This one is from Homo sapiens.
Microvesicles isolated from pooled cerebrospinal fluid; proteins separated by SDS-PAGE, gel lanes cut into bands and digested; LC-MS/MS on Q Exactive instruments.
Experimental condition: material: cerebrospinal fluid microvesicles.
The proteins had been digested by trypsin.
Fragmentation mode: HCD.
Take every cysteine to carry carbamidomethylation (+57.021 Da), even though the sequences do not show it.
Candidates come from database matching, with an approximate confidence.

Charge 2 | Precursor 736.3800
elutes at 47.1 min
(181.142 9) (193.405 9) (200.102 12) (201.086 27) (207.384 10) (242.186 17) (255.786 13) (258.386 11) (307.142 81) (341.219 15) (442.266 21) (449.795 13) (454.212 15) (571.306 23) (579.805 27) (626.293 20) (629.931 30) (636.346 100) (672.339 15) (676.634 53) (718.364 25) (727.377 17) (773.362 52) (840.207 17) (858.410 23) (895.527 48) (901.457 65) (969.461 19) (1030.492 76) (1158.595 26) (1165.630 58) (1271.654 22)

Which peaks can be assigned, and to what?
201.09 b2
242.19 internal LK
307.14 y2
442.27 b4
454.21 y3
571.31 b5
579.81 y9++
626.29 y5
636.35 y10++
727.38 precursor-H2O++
773.36 y6
901.46 y7
1030.49 y8
1158.60 y9
1165.63 b10

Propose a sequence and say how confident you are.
{"AELKEKFTAFCK": "90%"}

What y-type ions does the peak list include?
y2, y3, y5, y6, y7, y8, y9 and y10.